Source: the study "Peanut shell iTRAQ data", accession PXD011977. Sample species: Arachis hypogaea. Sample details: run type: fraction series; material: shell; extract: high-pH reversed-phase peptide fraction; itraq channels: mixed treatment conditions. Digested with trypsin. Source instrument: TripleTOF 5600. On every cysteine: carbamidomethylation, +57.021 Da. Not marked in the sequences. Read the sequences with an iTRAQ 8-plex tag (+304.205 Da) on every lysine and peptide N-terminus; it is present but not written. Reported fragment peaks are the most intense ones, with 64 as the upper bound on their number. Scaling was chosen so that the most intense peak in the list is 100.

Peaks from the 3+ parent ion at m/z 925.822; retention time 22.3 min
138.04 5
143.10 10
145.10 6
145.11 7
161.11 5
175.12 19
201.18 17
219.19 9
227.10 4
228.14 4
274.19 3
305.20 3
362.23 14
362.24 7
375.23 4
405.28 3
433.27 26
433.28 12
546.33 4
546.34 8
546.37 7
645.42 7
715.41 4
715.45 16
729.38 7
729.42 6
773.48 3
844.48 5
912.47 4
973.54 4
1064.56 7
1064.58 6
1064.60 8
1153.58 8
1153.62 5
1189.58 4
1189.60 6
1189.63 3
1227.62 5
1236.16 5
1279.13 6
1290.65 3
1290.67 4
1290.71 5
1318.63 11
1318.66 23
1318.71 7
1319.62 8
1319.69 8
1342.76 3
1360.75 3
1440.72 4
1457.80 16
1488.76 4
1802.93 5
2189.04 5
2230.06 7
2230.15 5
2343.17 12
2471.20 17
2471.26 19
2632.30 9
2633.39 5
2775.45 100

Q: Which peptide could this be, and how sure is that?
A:
- QIVQNLRGEN[Deamidated]ESEEEGAIVTVR, probability 90%
- QIVQNLRGENESEEEGAIVTVR isolated at M+1, probability 5%
Either deamidation, or the instrument picked a heavier isotope.

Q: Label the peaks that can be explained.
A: y1 (175.12), y2 (274.19), y3 (375.23), y7 (715.45), y8 (844.48), y9 (973.54), y11 (1189.60), y12 (1318.66), y20 (2230.06), y21 (2343.17), b1 (433.27), b2 (546.37), b3 (645.42), b4 (773.48), b9 (1342.76), b10 (1457.80), b13 (1802.93), b17 (2189.04), a1 (405.28)

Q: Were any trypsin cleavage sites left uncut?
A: 1, after R7.

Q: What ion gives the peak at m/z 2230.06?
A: m/z 2230.06 is identified as y20, representing the last 20 residues (VQNLRGENESEEEGAIVTVR), charge 1+.

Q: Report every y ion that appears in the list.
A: y1, y2, y3, y7, y8, y9, y11, y12, y20 and y21.